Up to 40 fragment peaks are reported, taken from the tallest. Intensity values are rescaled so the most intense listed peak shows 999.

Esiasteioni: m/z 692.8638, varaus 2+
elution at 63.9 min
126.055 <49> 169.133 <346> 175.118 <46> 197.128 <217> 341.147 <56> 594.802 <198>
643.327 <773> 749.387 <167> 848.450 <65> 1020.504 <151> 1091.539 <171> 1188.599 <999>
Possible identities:
#1 VPPAGDVTTFPQR [near certain]
Modifications: none; Calculated mass: 1383.7147 Da; Precursor error: -1.2 ppm; Share of listed intensity explained: 97%; Bonds covered: 7 of 12; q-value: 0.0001
Peak labels: 169.13 a_2 | 175.12 y_1 | 197.13 b_2 | 594.80 y_11 2+ | 643.33 y_12 2+ | 749.39 y_6 | 848.45 y_7 | 1020.50 y_9 | 1091.54 y_10 | 1188.60 y_11

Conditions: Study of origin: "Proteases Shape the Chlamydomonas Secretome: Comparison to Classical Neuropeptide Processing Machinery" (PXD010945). Organism(s): Chlamydomonas reinhardtii. Conditions of this sample: material: soluble secretome of mating gametes; extract: SDS-PAGE gel slice, tryptic digest. The proteins had been digested by trypsin. Data were collected on Orbitrap Fusion.